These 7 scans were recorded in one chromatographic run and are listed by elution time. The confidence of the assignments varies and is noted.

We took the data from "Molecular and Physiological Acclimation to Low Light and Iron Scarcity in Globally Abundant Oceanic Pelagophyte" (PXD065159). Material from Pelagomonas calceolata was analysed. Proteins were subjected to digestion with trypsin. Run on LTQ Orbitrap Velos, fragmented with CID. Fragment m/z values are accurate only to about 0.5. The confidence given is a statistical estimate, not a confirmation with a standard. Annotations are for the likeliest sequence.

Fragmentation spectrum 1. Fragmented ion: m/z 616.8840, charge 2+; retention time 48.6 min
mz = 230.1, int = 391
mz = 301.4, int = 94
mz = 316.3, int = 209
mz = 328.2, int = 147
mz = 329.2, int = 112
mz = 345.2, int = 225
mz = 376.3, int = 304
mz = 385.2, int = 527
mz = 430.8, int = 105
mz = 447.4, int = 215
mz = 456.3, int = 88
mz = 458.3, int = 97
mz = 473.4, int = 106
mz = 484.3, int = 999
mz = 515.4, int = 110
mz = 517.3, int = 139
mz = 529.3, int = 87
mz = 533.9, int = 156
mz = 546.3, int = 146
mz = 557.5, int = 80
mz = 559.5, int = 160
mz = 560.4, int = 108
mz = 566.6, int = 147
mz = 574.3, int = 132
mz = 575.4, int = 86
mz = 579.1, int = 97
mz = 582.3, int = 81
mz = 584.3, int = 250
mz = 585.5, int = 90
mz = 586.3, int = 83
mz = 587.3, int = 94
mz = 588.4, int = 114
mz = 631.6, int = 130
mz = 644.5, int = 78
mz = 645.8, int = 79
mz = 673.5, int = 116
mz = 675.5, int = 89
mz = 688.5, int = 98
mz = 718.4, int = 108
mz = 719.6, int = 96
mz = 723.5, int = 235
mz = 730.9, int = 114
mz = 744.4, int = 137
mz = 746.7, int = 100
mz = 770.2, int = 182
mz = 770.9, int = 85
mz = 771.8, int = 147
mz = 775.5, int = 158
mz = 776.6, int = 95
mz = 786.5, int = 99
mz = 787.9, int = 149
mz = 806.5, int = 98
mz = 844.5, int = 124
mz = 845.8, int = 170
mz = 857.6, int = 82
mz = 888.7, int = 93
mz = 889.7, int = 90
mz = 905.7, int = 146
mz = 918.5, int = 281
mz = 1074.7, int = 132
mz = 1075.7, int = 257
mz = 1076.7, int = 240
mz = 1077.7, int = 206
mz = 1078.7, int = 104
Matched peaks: 316.3 (y4++), 345.2 (b1), 376.3 (y1), 447.4 (y2), 458.3 (b2), 515.4 (b3), 584.3 (b4-H2O), 585.5 (b4-H2O 13C), 631.6 (y4), 673.5 (b5), 718.4 (y5), 775.5 (y6), 776.6 (y6 13C), 786.5 (b6), 857.6 (b7), 888.7 (y7)
ID: (tmt)-DLGSALAK(tmt)
Match probability: 99%
Next best: none close
Molecular formula: C49[13C]8H99N11[15N]2O16
Calculated mass: 1231.7542 Da
Organism: Pelagomonas calceolata

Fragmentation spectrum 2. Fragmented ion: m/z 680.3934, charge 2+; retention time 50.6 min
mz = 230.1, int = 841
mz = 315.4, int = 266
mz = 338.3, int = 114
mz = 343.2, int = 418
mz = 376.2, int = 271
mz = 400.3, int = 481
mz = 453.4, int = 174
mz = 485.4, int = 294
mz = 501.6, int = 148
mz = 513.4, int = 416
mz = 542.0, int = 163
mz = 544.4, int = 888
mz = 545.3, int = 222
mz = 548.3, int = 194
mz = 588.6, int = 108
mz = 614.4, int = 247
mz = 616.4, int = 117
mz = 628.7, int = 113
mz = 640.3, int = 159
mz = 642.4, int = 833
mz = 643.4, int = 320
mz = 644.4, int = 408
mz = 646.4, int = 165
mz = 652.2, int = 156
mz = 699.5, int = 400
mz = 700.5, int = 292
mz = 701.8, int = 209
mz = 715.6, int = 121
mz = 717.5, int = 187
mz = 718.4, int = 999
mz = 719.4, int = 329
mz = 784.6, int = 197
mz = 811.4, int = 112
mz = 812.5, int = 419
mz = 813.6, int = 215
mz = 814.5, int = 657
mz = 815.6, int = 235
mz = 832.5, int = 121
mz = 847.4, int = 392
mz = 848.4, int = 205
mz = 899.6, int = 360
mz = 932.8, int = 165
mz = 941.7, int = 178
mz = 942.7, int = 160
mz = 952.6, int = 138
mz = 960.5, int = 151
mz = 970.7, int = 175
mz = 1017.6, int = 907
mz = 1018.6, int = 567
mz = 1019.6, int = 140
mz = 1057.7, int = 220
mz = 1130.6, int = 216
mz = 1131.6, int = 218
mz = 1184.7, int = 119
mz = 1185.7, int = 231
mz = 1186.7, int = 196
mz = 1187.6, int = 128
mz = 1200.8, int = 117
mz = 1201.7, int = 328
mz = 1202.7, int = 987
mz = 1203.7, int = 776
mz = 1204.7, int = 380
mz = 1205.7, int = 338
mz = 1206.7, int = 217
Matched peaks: 343.2 (b1), 400.3 (b2), 485.4 (a3), 513.4 (b3), 548.3 (y5), 614.4 (a4), 642.4 (b4), 643.4 (b4 13C), 699.5 (b5), 718.4 (y7), 719.4 (y7 13C), 812.5 (b6), 813.6 (b6 13C), 847.4 (y8), 848.4 (y8 13C), 899.6 (b7), 952.6 (b8-H2O), 960.5 (y9), 970.7 (b8), 1017.6 (y10), 1018.6 (y10 13C), 1057.7 (b9), 1185.7 (b10), 1186.7 (b10 13C)
ID: (tmt)-IGLEGLSASQR
Match probability: 99%
Next best: none close
Molecular formula: C55[13C]4H103N16[15N]O19
Calculated mass: 1358.7721 Da

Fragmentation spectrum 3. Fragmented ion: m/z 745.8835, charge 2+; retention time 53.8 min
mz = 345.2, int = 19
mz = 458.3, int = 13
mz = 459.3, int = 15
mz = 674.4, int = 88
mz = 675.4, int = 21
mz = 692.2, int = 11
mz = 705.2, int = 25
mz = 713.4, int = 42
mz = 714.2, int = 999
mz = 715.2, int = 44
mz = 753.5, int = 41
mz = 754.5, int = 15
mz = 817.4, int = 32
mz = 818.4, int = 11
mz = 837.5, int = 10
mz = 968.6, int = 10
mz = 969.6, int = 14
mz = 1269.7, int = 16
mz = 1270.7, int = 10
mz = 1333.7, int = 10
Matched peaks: 458.3 (b2), 674.4 (b4), 675.4 (b4 13C), 817.4 (y4), 818.4 (y4 13C), 837.5 (b5), 968.6 (b6)
ID: (tmt)-DLTDYMM(ox)K(tmt)
Match probability: 80%
Next best: (tmt)-DLTDYM(ox)MK(tmt), 10%

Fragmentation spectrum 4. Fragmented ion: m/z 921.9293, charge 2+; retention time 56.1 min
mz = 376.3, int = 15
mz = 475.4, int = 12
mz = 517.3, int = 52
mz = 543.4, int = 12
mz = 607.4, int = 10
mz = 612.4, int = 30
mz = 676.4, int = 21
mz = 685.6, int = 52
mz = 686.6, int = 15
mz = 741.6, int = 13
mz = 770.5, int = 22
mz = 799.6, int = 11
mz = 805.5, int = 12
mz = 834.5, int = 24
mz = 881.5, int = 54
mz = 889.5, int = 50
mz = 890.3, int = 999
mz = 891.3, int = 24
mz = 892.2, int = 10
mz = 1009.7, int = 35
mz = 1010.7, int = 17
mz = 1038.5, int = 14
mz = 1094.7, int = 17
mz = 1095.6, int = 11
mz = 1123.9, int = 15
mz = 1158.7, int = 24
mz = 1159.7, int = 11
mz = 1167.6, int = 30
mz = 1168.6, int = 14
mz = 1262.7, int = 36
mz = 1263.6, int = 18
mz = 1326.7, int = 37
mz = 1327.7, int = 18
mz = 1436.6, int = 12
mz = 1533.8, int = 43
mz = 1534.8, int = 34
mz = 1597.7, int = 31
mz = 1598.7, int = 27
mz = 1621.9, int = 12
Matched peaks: 517.3 (y5), 543.4 (b3-H2O), 676.4 (b4), 1167.6 (y10), 1168.6 (y10 13C), 1326.7 (b9), 1327.7 (b9 13C), 1597.7 (b12), 1598.7 (b12 13C)
ID: (tmt)-LM(ox)ADEYGWDVGDAR
Match probability: 90%
Next best: none close
Molecular formula: C77[13C]4H120N19[15N]O27S
Calculated mass: 1841.8457 Da
Organism: Pelagomonas calceolata

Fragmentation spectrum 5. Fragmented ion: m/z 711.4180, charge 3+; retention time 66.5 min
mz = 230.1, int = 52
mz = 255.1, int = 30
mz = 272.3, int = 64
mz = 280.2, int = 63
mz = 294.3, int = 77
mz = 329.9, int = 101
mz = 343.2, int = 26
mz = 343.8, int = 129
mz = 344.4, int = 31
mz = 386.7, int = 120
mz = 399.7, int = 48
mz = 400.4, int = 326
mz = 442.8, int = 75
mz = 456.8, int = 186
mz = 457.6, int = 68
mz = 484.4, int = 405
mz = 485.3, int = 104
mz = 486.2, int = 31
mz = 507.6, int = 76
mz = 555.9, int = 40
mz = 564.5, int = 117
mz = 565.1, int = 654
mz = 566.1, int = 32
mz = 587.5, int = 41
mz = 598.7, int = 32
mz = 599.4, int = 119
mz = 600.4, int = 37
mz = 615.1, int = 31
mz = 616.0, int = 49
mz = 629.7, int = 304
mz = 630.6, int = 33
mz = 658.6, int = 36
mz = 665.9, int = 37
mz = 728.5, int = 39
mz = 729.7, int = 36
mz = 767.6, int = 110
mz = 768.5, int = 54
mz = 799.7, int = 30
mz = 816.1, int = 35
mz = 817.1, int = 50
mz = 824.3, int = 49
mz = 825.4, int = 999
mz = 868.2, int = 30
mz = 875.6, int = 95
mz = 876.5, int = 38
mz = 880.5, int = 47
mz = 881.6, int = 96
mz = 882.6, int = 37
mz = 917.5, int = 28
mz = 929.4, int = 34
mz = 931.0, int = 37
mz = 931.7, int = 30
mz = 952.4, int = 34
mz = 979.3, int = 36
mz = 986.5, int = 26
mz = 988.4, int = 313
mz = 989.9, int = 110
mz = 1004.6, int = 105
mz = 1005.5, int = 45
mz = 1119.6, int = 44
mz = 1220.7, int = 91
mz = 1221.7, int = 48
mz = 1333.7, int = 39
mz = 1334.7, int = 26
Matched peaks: 272.3 (y2), 294.3 (b1++), 343.8 (b2++), 400.4 (b3++), 456.8 (b4++), 484.4 (y4), 485.3 (y4 13C), 507.6 (b5++), 565.1 (b6++), 587.5 (b1), 599.4 (y5), 600.4 (y5 13C), 629.7 (b7++), 728.5 (y6), 767.6 (b9++), 799.7 (b3), 816.1 (b10-H2O++), 825.4 (b10++), 875.6 (y7), 876.5 (y7 13C), 881.6 (b11++), 931.0 (b12++), 986.5 (y8-H2O), 1004.6 (y8), 1005.5 (y8 13C), 1119.6 (y9), 1220.7 (y10), 1221.7 (y10 13C), 1333.7 (y11), 1334.7 (y11 13C)
ID: (tmt)-K(tmt)VLITDEFEDLVPR
Match probability: 99%
Next best: none close
Molecular formula: C92[13C]8H164N20[15N]2O28
Calculated mass: 2131.2295 Da
Organism: Pelagomonas calceolata

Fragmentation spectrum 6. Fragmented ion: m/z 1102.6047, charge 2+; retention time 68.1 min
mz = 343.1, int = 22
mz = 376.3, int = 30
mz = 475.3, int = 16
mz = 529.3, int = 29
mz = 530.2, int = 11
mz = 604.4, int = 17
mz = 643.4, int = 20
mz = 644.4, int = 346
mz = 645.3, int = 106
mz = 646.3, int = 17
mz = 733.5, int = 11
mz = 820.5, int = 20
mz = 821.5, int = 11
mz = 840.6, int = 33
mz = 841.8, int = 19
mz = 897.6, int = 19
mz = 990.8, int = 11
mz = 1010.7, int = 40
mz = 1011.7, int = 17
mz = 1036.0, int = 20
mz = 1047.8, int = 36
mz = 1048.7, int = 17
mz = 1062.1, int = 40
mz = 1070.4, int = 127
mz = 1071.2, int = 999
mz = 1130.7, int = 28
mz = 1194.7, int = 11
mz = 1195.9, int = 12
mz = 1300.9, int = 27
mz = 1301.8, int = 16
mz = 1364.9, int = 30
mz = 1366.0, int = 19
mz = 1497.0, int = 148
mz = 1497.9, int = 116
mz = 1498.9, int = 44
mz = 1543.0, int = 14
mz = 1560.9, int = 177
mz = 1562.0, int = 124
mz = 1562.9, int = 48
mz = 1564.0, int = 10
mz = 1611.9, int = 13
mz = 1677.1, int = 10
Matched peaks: 376.3 (y1), 529.3 (b2), 530.2 (b2 13C), 644.4 (b3), 645.3 (b3 13C), 733.5 (y4), 820.5 (y5), 821.5 (y5 13C), 840.6 (b5), 841.8 (b5 13C), 1010.7 (b7), 1011.7 (b7 13C), 1047.8 (y8), 1048.7 (y8 13C), 1364.9 (y11), 1366.0 (y11 13C), 1560.9 (y13), 1562.0 (y13 13C)
ID: (tmt)-LWDPVGLM(ox)GGLSEEVK(tmt)
Match probability: 99%
Next best: none close
Molecular formula: C94[13C]8H164N20[15N]2O29S
Calculated mass: 2203.1964 Da
Organism: Pelagomonas calceolata

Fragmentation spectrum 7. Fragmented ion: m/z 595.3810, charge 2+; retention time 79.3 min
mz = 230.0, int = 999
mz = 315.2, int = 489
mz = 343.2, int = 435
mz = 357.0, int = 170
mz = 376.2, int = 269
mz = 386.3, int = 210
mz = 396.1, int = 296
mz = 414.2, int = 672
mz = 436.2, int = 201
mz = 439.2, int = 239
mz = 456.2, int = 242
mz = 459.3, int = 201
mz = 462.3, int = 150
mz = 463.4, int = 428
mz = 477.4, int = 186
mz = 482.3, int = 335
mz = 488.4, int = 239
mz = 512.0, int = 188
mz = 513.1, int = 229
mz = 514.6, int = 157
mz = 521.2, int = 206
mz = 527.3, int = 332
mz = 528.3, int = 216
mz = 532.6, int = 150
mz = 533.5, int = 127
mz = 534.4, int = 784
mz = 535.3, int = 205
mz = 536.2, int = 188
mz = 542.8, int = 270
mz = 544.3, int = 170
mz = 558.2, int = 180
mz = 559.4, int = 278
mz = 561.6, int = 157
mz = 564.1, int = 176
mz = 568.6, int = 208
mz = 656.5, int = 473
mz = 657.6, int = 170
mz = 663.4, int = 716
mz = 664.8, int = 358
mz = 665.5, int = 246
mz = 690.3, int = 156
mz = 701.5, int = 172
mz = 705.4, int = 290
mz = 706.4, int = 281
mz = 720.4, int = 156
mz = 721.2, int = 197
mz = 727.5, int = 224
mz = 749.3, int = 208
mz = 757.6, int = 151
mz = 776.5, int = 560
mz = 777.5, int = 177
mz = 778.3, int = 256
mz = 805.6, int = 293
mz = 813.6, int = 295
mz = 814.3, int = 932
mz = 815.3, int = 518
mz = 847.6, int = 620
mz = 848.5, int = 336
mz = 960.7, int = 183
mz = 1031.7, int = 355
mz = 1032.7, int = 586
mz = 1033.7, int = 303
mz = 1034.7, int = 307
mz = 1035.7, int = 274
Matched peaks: 315.2 (a1), 343.2 (b1), 376.2 (y1), 386.3 (a2), 414.2 (b2), 463.4 (y2), 527.3 (b3), 534.4 (y3), 535.3 (y3 13C), 656.5 (b4), 657.6 (b4 13C), 663.4 (y4), 727.5 (b5), 776.5 (y5), 777.5 (y5 13C), 814.3 (b6), 815.3 (b6 13C), 847.6 (y6), 848.5 (y6 13C)
ID: (tmt)-IALEASK(tmt)
Match probability: 99%
Next best: none close
Molecular formula: C48[13C]8H98N10[15N]2O15
Calculated mass: 1188.7484 Da